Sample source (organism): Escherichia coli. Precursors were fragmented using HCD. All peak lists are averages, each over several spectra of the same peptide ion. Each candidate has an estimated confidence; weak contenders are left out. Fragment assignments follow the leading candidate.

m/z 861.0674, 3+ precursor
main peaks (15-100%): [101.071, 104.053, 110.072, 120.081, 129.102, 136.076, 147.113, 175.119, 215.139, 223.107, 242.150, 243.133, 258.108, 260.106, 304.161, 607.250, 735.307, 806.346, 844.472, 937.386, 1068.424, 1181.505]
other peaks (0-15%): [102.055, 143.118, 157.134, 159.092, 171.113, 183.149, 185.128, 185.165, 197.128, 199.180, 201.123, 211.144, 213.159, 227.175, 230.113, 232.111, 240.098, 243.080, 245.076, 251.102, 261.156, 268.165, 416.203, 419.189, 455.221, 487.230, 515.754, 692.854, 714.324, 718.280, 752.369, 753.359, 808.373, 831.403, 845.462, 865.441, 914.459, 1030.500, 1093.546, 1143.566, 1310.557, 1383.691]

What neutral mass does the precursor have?
In daltons, 2580.180, from (m/z − 1.00728) × 3.

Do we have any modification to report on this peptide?
Yes, as follows: carbamidomethylation on C2.

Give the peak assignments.
- 101.071: imm. Q
- 102.055: imm. E
- 104.053: imm. M
- 157.134: internal AL-CO
- 175.119: y1+
- 185.128: internal AL
- 201.123: internal TV
- 215.139: internal EI-CO
- 230.113: internal QE-CO
- 232.111: a2+
- 240.098: internal QE-H2O
- 242.150: internal LQ
- 243.133: internal EI
- 245.076: internal DE
- 258.108: internal QE
- 260.106: b2+
- 304.161: y2+
- 419.189: y3+
- 487.230: b5+
- 607.250: y5+
- 714.324: b8-H2O+
- 718.280: y6-NH3+
- 735.307: y6+
- 806.346: y7+
- 831.403: b9+
- 937.386: y8+
- 1030.500: b11+
- 1068.424: y9+
- 1181.505: y10+
- 1310.557: y11+

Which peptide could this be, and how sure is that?
1. VC(+57.02)VGASGTVQALQEIMMAQGMDER (confidence 99%)

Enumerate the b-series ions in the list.
b2, b5, b9 and b11.

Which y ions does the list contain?
y1, y2, y3, y5, y6, y7, y8, y9, y10 and y11.